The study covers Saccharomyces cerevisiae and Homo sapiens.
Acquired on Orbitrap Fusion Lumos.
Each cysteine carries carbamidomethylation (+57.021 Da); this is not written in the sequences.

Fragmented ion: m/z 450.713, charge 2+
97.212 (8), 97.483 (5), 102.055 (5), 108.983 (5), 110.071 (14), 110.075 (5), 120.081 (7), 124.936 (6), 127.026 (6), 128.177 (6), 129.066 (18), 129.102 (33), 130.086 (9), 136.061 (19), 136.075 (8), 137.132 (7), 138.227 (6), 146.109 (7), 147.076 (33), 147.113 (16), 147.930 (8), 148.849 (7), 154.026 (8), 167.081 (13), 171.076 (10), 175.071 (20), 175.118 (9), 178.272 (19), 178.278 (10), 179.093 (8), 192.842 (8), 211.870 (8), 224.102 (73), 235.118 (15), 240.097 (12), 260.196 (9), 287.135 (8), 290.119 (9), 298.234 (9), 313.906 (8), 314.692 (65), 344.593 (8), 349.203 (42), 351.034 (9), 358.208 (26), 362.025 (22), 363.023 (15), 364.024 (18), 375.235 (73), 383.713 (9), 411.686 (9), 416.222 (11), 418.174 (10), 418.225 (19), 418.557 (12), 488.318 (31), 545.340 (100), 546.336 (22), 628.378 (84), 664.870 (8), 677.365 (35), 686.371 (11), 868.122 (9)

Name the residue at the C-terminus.
That is arginine (R).

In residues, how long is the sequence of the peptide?
Peptide length = 8 residues.

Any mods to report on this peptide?
Yes, the peptide bears phosphorylation on T3.

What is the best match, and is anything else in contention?
  SST(ph)GLSLR | strong, 95%

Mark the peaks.
mz,ion
147.076,a2+
175.071,b2+
175.118,y1+
314.692,y6-H3PO4++
358.208,y3-NH3+
375.235,y3+
488.318,y4+
545.340,y5+
546.336,y5+ M+1
628.378,y6-H3PO4+